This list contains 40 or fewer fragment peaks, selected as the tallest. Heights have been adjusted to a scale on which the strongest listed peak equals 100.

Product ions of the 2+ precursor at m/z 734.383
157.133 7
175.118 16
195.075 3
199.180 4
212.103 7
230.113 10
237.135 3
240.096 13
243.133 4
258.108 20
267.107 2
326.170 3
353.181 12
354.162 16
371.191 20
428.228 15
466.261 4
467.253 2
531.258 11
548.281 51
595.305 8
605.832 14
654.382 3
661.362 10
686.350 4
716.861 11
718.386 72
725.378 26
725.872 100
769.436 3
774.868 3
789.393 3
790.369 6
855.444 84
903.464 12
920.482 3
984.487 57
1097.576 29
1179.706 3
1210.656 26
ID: QELLEHGLPFER
Confidence: 99%
Modified residues: none; Molecular formula: C66H102N18O20; Bonds covered: 8 of 11; Stretches of unproven order: Q1-E2, P9-E11
Explained peaks:
175.118	y1
230.113	a2
240.096	b2-H2O
243.133	int. EL
258.108	b2
267.107	int. EH
353.181	b3-H2O
354.162	b3-NH3
371.191	b3
428.228	y7++
466.261	b4-H2O
467.253	b4-NH3
531.258	y4-NH3
548.281	y4
595.305	b5-H2O
605.832	y10++
661.362	y5
718.386	y6
725.378	p-H2O++
725.872	p-NH3++
789.393	b7-H2O
790.369	b7-NH3
855.444	y7
920.482	b8
984.487	y8
1097.576	y9
1210.656	y10

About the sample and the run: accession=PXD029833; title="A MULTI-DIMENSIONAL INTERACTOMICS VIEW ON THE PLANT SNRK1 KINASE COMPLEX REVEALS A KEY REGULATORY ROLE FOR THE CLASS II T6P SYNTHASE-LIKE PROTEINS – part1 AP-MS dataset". The sample was sourced from Arabidopsis thaliana. Protease: trypsin.